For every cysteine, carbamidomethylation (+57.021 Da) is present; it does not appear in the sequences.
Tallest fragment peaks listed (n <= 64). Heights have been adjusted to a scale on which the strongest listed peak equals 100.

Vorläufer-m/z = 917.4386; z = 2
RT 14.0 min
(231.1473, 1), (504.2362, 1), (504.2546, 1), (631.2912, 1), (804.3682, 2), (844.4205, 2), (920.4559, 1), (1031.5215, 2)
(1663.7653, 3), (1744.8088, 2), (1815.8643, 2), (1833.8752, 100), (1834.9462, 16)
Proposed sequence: AVGFEYHSVGRPSVEEA (0.90)
Mods: none
Elemental formula: C81H120N22O27
Calculated mass: 1832.8693 Da
Matched intensity: 82%
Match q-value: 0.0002
Protein match: UDP-glucose 6-dehydrogenase (Amuc_1435, B2UKY4)
Measured neutral mass: 1832.863 Da
Fragment ions:
mz,ion
504.2362,b5
631.2912,y6
804.3682,b7
844.4205,y8
1663.7653,y15
1744.8088,b16
1833.8752,prec

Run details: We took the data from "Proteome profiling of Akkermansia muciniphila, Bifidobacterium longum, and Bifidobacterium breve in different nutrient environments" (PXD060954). This sample is of Akkermansia muciniphila ATCC BAA-835 origin. Conditions of this sample: strain: ATCC BAA-835; treatment: monoculture; medium: BHI base medium; material: cell pellet; time: 24 h. Proteins were digested with trypsin. Analysis was carried out on timsTOF Pro.